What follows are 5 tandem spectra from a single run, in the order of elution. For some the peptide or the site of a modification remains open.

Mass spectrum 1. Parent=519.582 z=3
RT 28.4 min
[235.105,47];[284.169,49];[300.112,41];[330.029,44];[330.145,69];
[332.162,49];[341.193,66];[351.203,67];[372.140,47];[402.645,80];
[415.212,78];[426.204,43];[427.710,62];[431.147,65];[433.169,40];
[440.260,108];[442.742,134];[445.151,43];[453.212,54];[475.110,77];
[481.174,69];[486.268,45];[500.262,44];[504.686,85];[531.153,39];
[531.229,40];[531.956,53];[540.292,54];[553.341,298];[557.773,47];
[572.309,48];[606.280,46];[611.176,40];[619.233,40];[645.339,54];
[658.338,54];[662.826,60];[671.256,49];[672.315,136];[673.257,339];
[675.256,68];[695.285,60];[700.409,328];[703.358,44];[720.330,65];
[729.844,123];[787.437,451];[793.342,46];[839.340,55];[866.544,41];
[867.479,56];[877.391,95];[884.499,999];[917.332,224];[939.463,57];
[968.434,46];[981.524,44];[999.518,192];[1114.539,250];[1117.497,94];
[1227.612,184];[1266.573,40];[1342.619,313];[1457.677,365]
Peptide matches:
* VDDLDDPSFIVGHK (secure, 99%)
Calculated monoisotopic mass: 1555.7518 Da; Cleavages seen: 11 of 13; Species: Periconia digitata
Assigned peaks:
| m/z | ion |
|---|---|
| 235.105 | internal SF |
| 284.169 | y2 |
| 341.193 | y3 |
| 440.260 | y4 |
| 442.742 | y8++ |
| 500.262 | y9++ |
| 553.341 | y5 |
| 557.773 | y10++ |
| 662.826 | y12-H2O++ |
| 673.257 | b6 |
| 700.409 | y6 |
| 720.330 | y13-H2O++ |
| 787.437 | y7 |
| 839.340 | b8-H2O |
| 884.499 | y8 |
| 999.518 | y9 |
| 1114.539 | y10 |
| 1117.497 | b10 |
| 1227.612 | y11 |
| 1457.677 | y13 |

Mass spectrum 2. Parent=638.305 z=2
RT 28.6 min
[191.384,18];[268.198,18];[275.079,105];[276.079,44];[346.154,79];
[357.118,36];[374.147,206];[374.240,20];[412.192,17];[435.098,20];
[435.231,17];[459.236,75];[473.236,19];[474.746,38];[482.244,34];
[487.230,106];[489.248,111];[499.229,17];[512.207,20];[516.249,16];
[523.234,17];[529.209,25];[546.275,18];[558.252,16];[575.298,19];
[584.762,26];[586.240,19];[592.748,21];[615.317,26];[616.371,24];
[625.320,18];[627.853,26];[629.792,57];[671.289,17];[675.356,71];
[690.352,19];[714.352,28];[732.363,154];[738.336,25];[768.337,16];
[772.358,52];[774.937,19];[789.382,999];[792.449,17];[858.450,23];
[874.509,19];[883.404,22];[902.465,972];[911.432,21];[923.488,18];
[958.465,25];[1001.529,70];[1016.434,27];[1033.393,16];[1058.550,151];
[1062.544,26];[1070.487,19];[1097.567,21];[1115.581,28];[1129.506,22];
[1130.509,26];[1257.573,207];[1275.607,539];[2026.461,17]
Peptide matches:
* C[+57.0215]GGVIGGWDNLK (secure, 99%)
Calculated monoisotopic mass: 1274.6078 Da; Cleavages seen: 9 of 11; Species: Periconia digitata
Assigned peaks:
| m/z | ion |
|---|---|
| 275.079 | b3 |
| 346.154 | a4 |
| 374.147 | b4 |
| 374.240 | y3 |
| 459.236 | a5 |
| 487.230 | b5 |
| 629.792 | p-NH3++ |
| 714.352 | y6-H2O |
| 732.363 | y6 |
| 772.358 | y7-NH3 |
| 789.382 | y7 |
| 902.465 | y8 |
| 1001.529 | y9 |
| 1016.434 | b10 |
| 1058.550 | y10 |
| 1097.567 | y11-H2O |
| 1115.581 | y11 |
| 1129.506 | b11 |
| 1130.509 | b11 isotope |
| 1275.607 | p |

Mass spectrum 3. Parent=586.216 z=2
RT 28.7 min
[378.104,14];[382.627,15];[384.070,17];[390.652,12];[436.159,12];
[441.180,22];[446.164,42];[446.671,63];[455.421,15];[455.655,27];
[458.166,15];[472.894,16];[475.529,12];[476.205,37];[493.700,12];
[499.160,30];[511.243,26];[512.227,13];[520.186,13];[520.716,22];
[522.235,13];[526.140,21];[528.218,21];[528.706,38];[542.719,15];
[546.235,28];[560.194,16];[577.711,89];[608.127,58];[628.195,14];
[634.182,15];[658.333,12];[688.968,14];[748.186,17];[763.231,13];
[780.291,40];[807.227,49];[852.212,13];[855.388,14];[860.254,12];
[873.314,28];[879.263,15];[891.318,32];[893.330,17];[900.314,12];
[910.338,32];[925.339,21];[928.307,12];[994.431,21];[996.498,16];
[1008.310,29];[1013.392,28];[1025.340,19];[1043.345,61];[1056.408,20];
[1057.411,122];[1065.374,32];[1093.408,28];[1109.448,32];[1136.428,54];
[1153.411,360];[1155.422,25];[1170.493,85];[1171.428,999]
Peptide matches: no reliable match

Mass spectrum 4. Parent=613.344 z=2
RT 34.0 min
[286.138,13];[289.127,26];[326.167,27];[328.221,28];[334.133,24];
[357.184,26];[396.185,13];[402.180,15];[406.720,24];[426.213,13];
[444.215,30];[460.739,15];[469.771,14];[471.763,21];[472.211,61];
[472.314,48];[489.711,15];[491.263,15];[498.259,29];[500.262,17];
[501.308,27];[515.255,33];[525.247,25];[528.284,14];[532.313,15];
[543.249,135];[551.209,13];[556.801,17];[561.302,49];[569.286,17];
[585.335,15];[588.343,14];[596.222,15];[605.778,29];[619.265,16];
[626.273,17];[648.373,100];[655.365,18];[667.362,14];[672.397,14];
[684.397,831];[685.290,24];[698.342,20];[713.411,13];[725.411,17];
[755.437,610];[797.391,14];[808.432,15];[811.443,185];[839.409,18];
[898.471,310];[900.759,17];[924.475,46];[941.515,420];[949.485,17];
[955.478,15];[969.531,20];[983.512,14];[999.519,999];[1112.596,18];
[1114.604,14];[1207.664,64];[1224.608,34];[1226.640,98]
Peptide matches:
* LITSYFNIVR (secure, 99%)
Calculated monoisotopic mass: 1224.6867 Da; Cleavages seen: 7 of 9; Species: Periconia digitata
Assigned peaks:
| m/z | ion |
|---|---|
| 328.221 | b3 |
| 491.263 | y8-H2O++ |
| 500.262 | y8++ |
| 501.308 | y4 |
| 556.801 | y9++ |
| 648.373 | y5 |
| 811.443 | y6 |
| 839.409 | b7 |
| 898.471 | y7 |
| 999.519 | y8 |
| 1112.596 | y9 |

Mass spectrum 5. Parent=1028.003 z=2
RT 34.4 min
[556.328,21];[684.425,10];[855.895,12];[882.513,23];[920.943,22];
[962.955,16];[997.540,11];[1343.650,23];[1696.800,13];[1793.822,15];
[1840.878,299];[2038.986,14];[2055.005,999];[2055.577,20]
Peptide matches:
* ITPSNSLDDDDPTKPVDLL (probable, 90%)
Calculated monoisotopic mass: 2054.0055 Da; Cleavages seen: 5 of 18; Species: Periconia digitata
Assigned peaks:
| m/z | ion |
|---|---|
| 556.328 | y5 |
| 684.425 | y6 |
| 882.513 | y8 |
| 920.943 | y17++ |
| 962.955 | y18-NH3++ |
| 997.540 | y9 |
| 1793.822 | b17-NH3 |
| 1840.878 | y17 |
| 2055.005 | p |

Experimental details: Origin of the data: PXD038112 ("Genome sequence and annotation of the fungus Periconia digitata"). Taxonomy: Periconia digitata. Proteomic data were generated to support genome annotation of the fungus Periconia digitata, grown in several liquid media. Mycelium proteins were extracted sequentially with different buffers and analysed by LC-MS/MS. Recorded for this sample: strain: Y3 (CNCM I-4278); material: mycelium. Protease for the digest: trypsin. Mass spectrometer: timsTOF Pro.